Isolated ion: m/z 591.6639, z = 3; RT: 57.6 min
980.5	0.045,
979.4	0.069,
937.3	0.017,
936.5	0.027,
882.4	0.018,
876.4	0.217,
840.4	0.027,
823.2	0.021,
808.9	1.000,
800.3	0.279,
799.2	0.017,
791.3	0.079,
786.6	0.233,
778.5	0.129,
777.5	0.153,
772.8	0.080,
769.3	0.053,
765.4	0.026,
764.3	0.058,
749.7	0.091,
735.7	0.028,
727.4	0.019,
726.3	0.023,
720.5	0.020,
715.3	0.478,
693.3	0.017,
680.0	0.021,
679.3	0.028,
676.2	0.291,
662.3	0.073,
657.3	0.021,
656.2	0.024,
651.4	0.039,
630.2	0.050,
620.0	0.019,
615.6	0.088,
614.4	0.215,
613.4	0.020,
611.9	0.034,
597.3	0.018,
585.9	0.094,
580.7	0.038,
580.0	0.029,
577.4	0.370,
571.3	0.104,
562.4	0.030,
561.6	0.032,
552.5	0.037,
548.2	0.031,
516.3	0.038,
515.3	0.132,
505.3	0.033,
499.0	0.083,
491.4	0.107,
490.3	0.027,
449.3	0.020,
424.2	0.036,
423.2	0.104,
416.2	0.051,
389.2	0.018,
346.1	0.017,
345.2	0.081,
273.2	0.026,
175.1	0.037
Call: none found

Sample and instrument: The sample under study is from Homo sapiens. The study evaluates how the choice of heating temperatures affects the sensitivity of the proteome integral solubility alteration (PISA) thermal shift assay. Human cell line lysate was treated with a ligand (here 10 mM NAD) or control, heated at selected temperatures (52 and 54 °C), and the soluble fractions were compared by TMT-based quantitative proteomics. Proteolytic enzyme: trypsin. Setup: Orbitrap Fusion, CID. Fragments were measured at unit resolution, so match them within 0.5 m/z.